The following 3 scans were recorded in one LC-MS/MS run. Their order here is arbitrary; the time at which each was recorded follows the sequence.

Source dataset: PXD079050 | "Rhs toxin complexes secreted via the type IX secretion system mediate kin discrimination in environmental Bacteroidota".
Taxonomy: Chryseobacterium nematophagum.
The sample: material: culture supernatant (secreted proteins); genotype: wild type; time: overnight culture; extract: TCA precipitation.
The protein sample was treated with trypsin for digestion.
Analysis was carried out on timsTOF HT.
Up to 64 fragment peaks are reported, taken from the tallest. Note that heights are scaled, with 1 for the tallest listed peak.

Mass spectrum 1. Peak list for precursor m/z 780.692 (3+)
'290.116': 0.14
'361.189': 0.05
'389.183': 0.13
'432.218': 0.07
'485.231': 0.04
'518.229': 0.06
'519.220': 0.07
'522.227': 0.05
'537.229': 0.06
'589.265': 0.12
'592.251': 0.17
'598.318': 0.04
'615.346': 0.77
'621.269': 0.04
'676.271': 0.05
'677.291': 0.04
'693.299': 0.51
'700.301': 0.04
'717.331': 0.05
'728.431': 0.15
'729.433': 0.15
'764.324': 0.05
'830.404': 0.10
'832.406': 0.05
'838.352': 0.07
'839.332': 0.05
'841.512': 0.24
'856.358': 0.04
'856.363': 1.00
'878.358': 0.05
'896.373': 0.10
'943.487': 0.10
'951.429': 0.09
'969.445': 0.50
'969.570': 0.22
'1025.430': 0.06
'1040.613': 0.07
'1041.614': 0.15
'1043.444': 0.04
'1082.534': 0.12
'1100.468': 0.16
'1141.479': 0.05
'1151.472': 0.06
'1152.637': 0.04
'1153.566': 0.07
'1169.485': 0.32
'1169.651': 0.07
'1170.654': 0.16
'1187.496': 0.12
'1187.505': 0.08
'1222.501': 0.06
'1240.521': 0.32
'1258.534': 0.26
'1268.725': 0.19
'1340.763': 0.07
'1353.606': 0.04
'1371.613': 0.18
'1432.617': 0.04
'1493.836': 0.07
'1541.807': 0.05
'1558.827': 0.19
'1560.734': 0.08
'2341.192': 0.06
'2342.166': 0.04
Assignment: TGSFGSSASNFGSALIYTC(cam)GNNK
Confidence in the match: 99%
Marked peaks: 856.363: y7 | 693.299: y6 | 969.445: y8 | 1240.521: b14-H2O | 1169.485: b13-H2O | 1258.534: b14 | 1371.613: b15 | 592.251: y5 | 1100.468: b12 | 1082.534: y9 | 1187.496: b13 | 896.373: b10 | 951.429: y8-H2O | 838.352: y7-H2O | 432.218: y4 | 1153.566: y10 | 519.220: b6-H2O | 1025.430: b11-H2O | 537.229: b6 | 764.324: b9-H2O | 839.332: y7-NH3 | 676.271: y6-NH3 | 878.358: b10-H2O | 1353.606: b15-H2O | 1043.444: b11 | 485.231: y8++ | 677.291: b8-H2O
Retention time: 44.9 min

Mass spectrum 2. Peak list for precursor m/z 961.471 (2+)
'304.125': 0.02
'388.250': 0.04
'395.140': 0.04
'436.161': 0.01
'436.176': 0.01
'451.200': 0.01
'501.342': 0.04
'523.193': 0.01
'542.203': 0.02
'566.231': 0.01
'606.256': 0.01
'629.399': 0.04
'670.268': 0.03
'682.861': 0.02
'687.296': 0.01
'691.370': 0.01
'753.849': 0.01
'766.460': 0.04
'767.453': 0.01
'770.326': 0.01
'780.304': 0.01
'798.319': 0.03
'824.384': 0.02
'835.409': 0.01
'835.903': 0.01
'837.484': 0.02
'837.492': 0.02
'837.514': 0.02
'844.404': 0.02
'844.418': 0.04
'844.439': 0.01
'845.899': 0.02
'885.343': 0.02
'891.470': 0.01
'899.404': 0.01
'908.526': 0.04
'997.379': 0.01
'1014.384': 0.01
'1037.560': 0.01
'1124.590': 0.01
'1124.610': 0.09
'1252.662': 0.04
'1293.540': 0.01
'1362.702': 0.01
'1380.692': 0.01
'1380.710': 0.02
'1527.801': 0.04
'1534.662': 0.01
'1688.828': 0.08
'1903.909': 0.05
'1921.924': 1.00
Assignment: SFC(cam)FQQSEAAHQLLQK
Confidence in the match: 99%
Marked peaks: 1921.924: parent | 1124.610: y10 | 908.526: y8 | 395.140: b3 | 629.399: y5 | 388.250: y3 | 766.460: y6 | 1252.662: y11 | 1527.801: y13 | 501.342: y4 | 844.418: y14++ | 798.319: b6 | 670.268: b5 | 837.492: y7 | 542.203: b4 | 885.343: b7 | 1380.710: y12 | 824.384: b14++ | 835.903: y14-NH3++ | 770.326: a6 | 1534.662: b13 | 780.304: b6-H2O | 1014.384: b8 | 835.409: y14-H2O++ | 436.161: internal C(cam)FQ | 1362.702: y12-H2O | 997.379: b8-NH3 | 1037.560: y9 | 1293.540: b11
Retention time: 37.9 min

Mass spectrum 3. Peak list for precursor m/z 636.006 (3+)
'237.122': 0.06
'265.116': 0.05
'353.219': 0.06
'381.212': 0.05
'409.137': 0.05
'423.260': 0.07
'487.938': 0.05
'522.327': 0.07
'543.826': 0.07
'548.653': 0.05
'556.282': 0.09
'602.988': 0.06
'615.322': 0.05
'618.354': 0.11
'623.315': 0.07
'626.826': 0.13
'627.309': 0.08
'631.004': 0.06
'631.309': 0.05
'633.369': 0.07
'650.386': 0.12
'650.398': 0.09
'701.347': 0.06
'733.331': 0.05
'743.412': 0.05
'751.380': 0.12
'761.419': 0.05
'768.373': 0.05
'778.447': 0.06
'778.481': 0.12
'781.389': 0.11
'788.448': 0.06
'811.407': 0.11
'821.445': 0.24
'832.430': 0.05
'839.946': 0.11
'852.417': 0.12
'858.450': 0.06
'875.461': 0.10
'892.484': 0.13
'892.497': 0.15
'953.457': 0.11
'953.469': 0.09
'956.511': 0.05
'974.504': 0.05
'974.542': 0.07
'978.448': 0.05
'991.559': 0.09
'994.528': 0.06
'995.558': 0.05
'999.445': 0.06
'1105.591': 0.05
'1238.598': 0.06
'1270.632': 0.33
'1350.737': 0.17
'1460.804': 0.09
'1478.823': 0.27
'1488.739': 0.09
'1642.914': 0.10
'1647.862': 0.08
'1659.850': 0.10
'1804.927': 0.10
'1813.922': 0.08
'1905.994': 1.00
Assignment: TYYKDLQTDKYNLLK
Confidence in the match: 99%
Marked peaks: 1905.994: parent | 1478.823: y12 | 821.445: y13++ | 1350.737: y11 | 650.386: y5 | 778.481: y6 | 618.354: y10++ | 1804.927: y14 | 1460.804: y12-H2O | 556.282: b4 | 633.369: y5-NH3 | 1238.598: b10-H2O | 237.122: a2 | 701.347: b11-H2O++ | 1105.591: y9-NH3 | 265.116: b2
Retention time: 33.7 min